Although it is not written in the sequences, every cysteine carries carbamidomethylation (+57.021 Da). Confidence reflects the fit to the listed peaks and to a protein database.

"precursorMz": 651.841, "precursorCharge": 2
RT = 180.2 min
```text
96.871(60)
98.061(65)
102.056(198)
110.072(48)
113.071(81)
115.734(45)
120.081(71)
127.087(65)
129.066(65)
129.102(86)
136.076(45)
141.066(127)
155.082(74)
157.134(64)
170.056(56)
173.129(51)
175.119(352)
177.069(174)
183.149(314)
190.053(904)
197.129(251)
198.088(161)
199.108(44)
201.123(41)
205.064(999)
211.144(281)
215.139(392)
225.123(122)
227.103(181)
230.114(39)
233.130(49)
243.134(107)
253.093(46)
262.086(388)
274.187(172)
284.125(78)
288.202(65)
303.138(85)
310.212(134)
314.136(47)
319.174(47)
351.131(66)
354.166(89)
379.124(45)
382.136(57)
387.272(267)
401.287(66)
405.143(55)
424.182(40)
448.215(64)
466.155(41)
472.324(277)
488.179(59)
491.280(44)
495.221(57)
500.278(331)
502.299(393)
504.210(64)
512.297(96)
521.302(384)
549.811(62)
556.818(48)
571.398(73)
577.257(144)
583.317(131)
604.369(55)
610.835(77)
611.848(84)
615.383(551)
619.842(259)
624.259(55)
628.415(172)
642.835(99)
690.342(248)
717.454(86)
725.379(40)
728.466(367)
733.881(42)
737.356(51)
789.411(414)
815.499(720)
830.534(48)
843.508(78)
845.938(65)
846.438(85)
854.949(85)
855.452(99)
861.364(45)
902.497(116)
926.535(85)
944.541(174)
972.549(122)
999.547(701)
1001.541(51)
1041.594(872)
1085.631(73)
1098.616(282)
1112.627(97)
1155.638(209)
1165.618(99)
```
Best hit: M(+15.99)GGPESLLDIVR - 0.99
Matched intensity: 49%; Bonds covered: 11 of 11; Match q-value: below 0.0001; Measured neutral mass: 1301.667 Da
Assignments: 102.06 (Imm-E), 127.09 (internal GP-CO), 141.07 (b2-CH4SO), 155.08 (internal GP), 173.13 (internal SL-CO), 175.12 (y1), 177.07 (a2), 198.09 (b3-CH4SO), 199.11 (internal PE-CO), 201.12 (internal SL), 205.06 (b2), 227.10 (internal PE), 262.09 (b3), 274.19 (y2), 284.13 (internal GPE), 314.14 (internal PES), 387.27 (y3), 424.18 (b5-CH4SO), 488.18 (b5), 502.30 (y4), 512.30 (y9-H2O 2+), 521.30 (y9 2+), 549.81 (y10 2+), 615.38 (y5), 619.84 (p-CH4SO 2+), 642.84 (p-H2O 2+), 728.47 (y6), 815.50 (y7), 926.54 (y8-H2O), 944.54 (y8), 1041.59 (y9), 1098.62 (y10), 1155.64 (y11)
Further peaks fit a co-eluting peptide: EIELEDHIENTGVALIR, 3+, precursor 651.01. Ions: 243.13 (b2), 288.20 (y2), 401.29 (y3), 472.32 (y4), 628.42 (y6), 843.51 (y8), 972.55 (y9), 1085.63 (y10)

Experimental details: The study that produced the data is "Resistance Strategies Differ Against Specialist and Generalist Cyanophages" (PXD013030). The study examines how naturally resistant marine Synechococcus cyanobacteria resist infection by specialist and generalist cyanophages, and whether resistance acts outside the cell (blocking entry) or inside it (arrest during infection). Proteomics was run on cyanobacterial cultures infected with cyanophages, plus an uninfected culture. Experimental condition: organism: Synechococcus; treatment: cyanophage infection. The sample was digested using trypsin. Setup: Q Exactive, HCD.